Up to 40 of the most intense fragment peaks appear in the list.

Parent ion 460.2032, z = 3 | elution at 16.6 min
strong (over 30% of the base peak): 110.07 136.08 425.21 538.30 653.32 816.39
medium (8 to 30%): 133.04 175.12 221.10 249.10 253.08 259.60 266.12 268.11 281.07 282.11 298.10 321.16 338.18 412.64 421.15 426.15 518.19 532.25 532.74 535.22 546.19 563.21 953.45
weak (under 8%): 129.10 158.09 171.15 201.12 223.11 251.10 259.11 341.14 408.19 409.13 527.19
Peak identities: 175.12 [y1 +R], 338.18 [y2 +Y], 425.21 [y3 +S], 538.30 [y4 +L], 653.32 [y5 +D], 816.39 [y6 +Y], 953.45 [y7 +H], 298.10 [b2 +C(+57.02)H], 426.15 [b3 +Q], 563.21 [b4 +H], 282.11 [b4^2], 421.15 [b6^2 +YD], 158.09 [y1-17], 321.16 [y2-17], 408.19 [y3-17], 532.25 [y8-18^2], 532.74 [y8-17^2], 409.13 [b3-17], 546.19 [b4-17], 412.64 [b6-17^2], 133.04 [a1], 535.22 [a4], 201.12 [int LS], 223.11 [int SY-28], 251.10 [int SY], 266.12 [int HQ], 110.07 [imm H], 136.08 [imm Y]
Putative peptide: C(+57.02)HQHYDLSYR
Probability: 0.99
Mods: carbamidomethylation on C1
Elemental formula: C59H83N19O18S
Calculated monoisotopic mass: 1377.5884 Da
Share of listed intensity explained: 81%
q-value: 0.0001
Source protein: Myomesin-1 (MYOM1, P52179)
Protein positions: 9-18
Precursor neutral mass: 1377.588 Da

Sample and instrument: Sample origin: Homo sapiens. Experimental condition: material: right atrium biopsy; clinical group: mitral valve regurgitation; fraction: 2. enzyme=trypsin. Instrument: Q Exactive, HCD.